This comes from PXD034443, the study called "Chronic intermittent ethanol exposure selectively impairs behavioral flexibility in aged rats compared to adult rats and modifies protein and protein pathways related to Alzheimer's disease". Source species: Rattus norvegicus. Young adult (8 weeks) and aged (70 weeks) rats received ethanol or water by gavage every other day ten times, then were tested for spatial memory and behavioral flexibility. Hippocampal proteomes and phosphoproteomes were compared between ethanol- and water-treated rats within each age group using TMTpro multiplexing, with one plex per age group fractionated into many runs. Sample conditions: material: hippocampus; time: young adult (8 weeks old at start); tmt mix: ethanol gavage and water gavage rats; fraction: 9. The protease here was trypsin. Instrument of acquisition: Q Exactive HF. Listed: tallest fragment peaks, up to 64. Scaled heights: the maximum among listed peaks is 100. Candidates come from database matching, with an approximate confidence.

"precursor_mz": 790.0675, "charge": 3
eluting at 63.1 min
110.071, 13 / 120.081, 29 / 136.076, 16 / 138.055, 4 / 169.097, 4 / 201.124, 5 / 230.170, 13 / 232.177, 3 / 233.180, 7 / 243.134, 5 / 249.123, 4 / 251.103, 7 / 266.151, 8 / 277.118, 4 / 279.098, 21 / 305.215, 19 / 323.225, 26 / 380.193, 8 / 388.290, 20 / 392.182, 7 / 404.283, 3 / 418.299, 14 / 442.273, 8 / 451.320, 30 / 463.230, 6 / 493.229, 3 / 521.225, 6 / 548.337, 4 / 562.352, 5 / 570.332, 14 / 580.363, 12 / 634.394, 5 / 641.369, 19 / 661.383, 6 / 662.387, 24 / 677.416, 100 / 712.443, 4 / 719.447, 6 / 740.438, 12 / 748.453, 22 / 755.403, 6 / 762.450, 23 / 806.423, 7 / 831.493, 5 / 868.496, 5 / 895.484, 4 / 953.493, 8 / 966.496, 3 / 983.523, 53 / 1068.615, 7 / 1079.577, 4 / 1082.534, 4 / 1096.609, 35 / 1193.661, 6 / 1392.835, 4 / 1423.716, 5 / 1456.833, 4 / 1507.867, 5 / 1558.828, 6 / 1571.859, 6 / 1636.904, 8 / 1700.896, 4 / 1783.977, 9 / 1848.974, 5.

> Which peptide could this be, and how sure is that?
YDIEFEDK[+304.2071]EM[+15.9949]APEK[+304.2071]
Match confidence: very high, 99%

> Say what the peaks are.
y1 = 451.320 | y2 = 580.363 | y3 = 677.416 | y4 = 748.453 | y5 = 895.484 | y7 = 1456.833 | y8 = 1571.859 | y9 = 1700.896 | b2 = 279.098 | b3 = 392.182 | b4 = 521.225 | y2-H2O = 562.352 | y5-CH4SO = 831.493 | y7-CH4SO = 1392.835 | y8-CH4SO = 1507.867 | y9-CH4SO = 1636.904 | y10-CH4SO = 1783.977 | a2 = 251.103 | a4 = 493.229 | int EDK[+304.2071]E = 806.423 | Imm-F = 120.081 | Imm-Y = 136.076 | tag ion = 305.215

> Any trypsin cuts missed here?
1 in total, after K8.

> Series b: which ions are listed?
b2, b3 and b4.